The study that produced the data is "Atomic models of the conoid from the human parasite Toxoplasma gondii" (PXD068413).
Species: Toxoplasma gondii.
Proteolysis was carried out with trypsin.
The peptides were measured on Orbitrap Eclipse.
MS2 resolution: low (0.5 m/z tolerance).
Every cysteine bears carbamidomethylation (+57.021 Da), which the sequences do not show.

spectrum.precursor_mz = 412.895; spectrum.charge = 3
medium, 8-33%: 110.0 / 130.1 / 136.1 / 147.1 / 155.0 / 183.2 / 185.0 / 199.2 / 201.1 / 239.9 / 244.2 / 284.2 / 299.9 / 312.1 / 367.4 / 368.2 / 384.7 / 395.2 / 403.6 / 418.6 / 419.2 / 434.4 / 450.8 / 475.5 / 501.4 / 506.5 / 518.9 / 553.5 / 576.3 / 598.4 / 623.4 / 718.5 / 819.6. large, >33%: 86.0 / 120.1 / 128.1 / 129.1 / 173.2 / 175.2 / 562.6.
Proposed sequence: LSSLTAADFRR, probability 99%
Mods: none
Cleavages seen: 5 of 10
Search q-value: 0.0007
Source protein: Transmembrane protein (TGME49_304490, A0A125YVA8)
Residues: 246-256
Protein's organism: Toxoplasma gondii
Observed mass: 1235.663 Da
Peak assignments:
86.0: imm(L/I)
120.1: imm(F)
173.2: a2+
175.2: y1+
183.2: b2-H2O+
201.1: b2+
239.9: y3++ or y6-H2O+++
368.2: y6++
475.5: y8++
518.9: y9++
553.5: y10-H2O++
562.6: y10++
576.3: y4-NH3+